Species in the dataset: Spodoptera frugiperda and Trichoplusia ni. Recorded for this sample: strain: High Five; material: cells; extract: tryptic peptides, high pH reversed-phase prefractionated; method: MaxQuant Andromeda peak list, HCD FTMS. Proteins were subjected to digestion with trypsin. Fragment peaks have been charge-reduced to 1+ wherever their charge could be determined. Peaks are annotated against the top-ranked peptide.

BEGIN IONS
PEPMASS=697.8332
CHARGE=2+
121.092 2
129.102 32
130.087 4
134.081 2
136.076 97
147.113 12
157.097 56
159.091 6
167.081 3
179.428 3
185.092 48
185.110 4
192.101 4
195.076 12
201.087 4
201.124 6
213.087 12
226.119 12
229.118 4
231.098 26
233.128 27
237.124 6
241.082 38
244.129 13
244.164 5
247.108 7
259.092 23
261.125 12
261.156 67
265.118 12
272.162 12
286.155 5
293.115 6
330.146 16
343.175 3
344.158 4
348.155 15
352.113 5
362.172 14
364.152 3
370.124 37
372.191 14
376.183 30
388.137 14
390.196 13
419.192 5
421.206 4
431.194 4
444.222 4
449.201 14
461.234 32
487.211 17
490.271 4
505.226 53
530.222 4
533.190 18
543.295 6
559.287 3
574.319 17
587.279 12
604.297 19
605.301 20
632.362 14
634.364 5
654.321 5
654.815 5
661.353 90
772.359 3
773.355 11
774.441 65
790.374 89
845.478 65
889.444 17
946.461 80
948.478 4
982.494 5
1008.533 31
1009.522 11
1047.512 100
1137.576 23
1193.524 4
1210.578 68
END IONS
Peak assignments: 129.102 y(1)-H2O; 130.087 y(1)-NH3; 136.076 immonium Y; 147.113 y(1); 157.097 a(2); 159.091 immonium W; 167.081 b(2)-H2O; 185.092 b(2); 201.124 VE-CO internal; 229.118 VE internal; 233.128 PY-CO internal; 237.124 YT-CO internal; 244.129 y(2)-NH3; 247.108 YT-H2O internal; 261.125 PY internal; 261.156 y(2); 265.118 YT internal; 286.155 VW internal; 330.146 b(3)-H2O; 343.175 GVW internal; 344.158 PYT-H2O internal; 348.155 b(3); 362.172 PYT internal; 376.183 y(3); 419.192 PYTG internal; 421.206 a(4); 431.194 b(4)-H2O; 444.222 TGVW internal; 449.201 b(4); 487.211 y(4)-H2O; 505.226 y(4); 530.222 WVED internal; 587.279 b(6)-H2O; 604.297 y(5); 654.321 y(11)++; 772.359 y(6)-H2O; 790.374 y(6); 889.444 y(7); 946.461 y(8); 1047.512 y(9); 1210.578 y(10)
Candidates, best first:
#1 SPYTGVWVEDNK: 0.99
Theoretical neutral mass: 1393.6514 Da; Bond coverage: 11 of 11; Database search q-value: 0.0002; Source protein: Octanoyl-[acyl-carrier-protein]:protein N-octanoyltransferase LIPT2, mitochondrial (LOC113492596, A0A7E5VCA3); Position in protein: 130-141; Organism: Trichoplusia ni; Neutral mass: 1393.652 Da; Order taken from the database: none